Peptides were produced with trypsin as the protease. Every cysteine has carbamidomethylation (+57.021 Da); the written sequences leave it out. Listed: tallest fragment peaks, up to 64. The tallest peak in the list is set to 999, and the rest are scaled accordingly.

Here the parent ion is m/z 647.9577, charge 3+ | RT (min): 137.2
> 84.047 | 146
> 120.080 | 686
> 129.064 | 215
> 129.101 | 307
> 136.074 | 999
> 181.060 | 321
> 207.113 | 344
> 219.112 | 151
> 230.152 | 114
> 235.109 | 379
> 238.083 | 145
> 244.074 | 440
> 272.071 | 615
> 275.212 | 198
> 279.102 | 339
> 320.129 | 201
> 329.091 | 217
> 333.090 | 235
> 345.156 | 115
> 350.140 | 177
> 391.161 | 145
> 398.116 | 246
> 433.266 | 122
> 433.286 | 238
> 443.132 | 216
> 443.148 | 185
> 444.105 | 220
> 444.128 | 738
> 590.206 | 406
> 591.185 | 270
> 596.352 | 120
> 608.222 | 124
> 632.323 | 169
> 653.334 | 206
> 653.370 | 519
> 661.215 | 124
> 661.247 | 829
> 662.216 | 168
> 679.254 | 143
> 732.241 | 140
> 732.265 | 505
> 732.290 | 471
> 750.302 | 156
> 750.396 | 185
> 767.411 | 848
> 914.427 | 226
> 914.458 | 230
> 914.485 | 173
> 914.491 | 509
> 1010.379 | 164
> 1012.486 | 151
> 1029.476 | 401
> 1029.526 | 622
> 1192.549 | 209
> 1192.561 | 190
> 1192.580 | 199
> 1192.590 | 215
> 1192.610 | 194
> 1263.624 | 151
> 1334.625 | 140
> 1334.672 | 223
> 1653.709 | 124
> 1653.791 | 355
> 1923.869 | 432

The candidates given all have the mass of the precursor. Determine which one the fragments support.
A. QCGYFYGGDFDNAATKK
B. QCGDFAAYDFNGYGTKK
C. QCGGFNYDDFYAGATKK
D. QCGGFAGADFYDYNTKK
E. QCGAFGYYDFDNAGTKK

Answer: B (QCGDFAAYDFNGYGTKK). Counting the matched b and y ions gives 2 for A, 15 for B, 2 for C, 3 for D and 3 for E.

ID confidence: almost certain, 99%
Ions assigned: 136.074 is imm Y; 767.411 is y7; 661.247 is b6-H2O; 444.128 is b4-NH3; 120.080 is imm F; 272.071 is b2-NH3; 653.370 is y6; 732.265 is b7-H2O; 590.206 is b5-H2O; 1029.476 is y9; 235.109 is int AY; 1653.791 is y15; 207.113 is int AY-CO; 279.102 is int YD; 129.101 is y1-H2O; 591.185 is b5-NH3; 433.286 is y4; 333.090 is int CGD; 329.091 is b3-NH3; 443.132 is b4-H2O; 320.129 is int GDF; 275.212 is y2; 1192.561 is y10; 750.396 is y7-NH3; 350.140 is int AYD; 914.485 is y8; 632.323 is y11++; 662.216 is b6-NH3; 1010.379 is b9-H2O; 750.302 is b7; 219.112 is int FA; 1012.486 is y9-NH3; 1263.624 is y11; 84.047 is imm Q-NH3; 391.161 is int GDFA; 679.254 is b6; 1334.625 is y12; 608.222 is b5; 596.352 is y5; 230.152 is int TK